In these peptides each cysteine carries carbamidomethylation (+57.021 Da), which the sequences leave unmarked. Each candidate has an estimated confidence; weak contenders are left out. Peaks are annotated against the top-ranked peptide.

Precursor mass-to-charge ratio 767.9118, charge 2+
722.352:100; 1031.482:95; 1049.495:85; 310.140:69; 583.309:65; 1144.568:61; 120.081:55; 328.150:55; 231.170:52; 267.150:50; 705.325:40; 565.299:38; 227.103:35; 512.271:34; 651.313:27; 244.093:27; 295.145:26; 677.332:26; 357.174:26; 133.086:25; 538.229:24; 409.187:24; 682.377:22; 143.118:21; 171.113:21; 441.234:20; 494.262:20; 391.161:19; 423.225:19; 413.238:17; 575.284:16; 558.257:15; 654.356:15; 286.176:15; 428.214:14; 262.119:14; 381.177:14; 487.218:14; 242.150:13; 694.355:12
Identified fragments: 120.081 [Imm-F] | 143.118 [internal-AV-CO] | 171.113 [internal-AV] | 227.103 [internal-PE] | 231.170 [y2] | 242.150 [internal-AAV] | 244.093 [internal-NE] | 262.119 [internal-FN] | 267.150 [a2] | 286.176 [internal-TIA] | 295.145 [b2] | 310.140 [internal-PET-H2O] | 328.150 [internal-PET] | 357.174 [internal-NEL] | 391.161 [internal-FNE] | 409.187 [b3] | 428.214 [internal-NELA] | 441.234 [internal-PETI] | 512.271 [internal-PETIA] | 538.229 [b4] | 583.309 [internal-PETIAA] | 651.313 [b5] | 694.355 [a6] | 705.325 [b6-NH3] | 722.352 [b6] | 1031.482 [b9-H2O] | 1049.495 [b9] | 1144.568 [b10-H2O]
Peptide call: FFNELAPETIAAVL (very high)
Elemental formula: C73H111N15O21 | Theoretical neutral mass: 1533.8079 Da | Explained intensity: 82% | Backbone bonds with an ion: 7 of 13 | Termini: one end was not made by the enzyme | Stretches of unproven order: P7-T9, I10-A12, V13-L14

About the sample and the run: Material from Verticillium dahliae JR2 was analysed. Sample details: strain: JR2; material: mycelium; medium: simulated xylem medium; time: 2 days; extract: GFP pull-down eluate. Proteolysis: trypsin. Spectra from Q Exactive HF. Fragments with a clear isotope pattern were recalculated as singly charged ions.